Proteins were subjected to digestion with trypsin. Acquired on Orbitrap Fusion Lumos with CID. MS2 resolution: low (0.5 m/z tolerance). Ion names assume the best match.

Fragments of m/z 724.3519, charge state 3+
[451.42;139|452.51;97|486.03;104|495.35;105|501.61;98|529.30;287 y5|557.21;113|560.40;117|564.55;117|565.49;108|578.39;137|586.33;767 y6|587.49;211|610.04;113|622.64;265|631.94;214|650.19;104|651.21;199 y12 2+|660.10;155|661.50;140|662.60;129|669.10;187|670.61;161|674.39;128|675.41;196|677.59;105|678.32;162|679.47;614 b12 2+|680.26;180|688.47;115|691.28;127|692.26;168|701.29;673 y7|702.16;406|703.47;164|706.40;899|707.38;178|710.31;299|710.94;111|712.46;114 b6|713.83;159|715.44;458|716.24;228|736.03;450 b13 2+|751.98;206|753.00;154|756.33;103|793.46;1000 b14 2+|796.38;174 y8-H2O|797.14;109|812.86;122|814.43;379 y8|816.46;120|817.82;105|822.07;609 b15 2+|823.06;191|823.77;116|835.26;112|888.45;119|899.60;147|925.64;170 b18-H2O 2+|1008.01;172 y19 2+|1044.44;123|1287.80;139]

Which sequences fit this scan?
RIPSEEASQMDLLDGPGAER 0.99

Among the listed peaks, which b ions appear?
b6, b12, b13, b14 and b15.

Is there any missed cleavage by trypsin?
The chain stayed uncut after R1, which makes 1.

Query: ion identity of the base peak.
For m/z 793.46, the assignment is b14 2+: the first 14 residues (RIPSEEASQMDLLD), charge 2+.